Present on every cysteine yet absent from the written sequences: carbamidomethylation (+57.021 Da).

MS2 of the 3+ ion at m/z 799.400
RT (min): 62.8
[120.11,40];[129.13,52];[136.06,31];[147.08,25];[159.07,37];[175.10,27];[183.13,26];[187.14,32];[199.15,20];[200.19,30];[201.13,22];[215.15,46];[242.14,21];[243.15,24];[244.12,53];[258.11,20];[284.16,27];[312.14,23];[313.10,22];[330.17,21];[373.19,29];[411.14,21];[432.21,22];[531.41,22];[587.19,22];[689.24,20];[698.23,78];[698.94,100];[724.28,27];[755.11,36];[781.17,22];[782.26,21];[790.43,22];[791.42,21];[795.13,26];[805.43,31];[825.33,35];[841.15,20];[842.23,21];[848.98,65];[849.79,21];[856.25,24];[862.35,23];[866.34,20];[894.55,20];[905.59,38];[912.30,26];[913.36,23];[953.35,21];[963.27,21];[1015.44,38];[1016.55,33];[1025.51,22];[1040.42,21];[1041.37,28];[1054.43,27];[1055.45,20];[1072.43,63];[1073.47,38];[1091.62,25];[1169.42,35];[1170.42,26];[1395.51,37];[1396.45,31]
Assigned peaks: immonium Y 136.06 | y1 175.10 | a2 187.14 | b2 215.15 | b3-H2O 312.14 | b3 330.17 | y4 432.21 | b5 587.19 | y12^2 698.23 | y6 724.28 | y13^2 755.11 | y14^2 805.43 | y7 825.33 | y15^2 848.98 | y16^2 905.59 | y8 953.35 | y9 1054.43 | y9 13C 1055.45 | y19^2 1091.62 | y10 1169.42 | y10 13C 1170.42 | y12 1395.51 | y12 13C 1396.45
What it could be:
  LTDQEISTLPEDTKTYESIGR - 0.99
Modifications: none
Calculated monoisotopic mass: 2395.1755 Da
Intensity explained: 39%
Bonds covered: 14 of 20
Protein: Prefoldin subunit 1 (A0A913WUX3)
Measured neutral mass: 2395.178 Da
Order not shown by the fragments: L1-T2, Q4-E5, P10-E11, Y16-E17, S18-G20

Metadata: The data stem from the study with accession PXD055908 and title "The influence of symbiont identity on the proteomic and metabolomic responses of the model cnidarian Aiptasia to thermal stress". The sample derives from Exaiptasia diaphana. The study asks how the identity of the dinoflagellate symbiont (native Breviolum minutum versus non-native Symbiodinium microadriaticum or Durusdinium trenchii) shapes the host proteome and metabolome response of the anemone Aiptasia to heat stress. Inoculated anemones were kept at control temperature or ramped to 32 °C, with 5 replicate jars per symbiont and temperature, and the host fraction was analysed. Sample details: material: host tissue fraction (symbionts removed). Digestion was done with trypsin. Which instrument and fragmentation? Orbitrap Fusion Lumos and HCD. The fragment scans are low resolution (about ±0.5 m/z).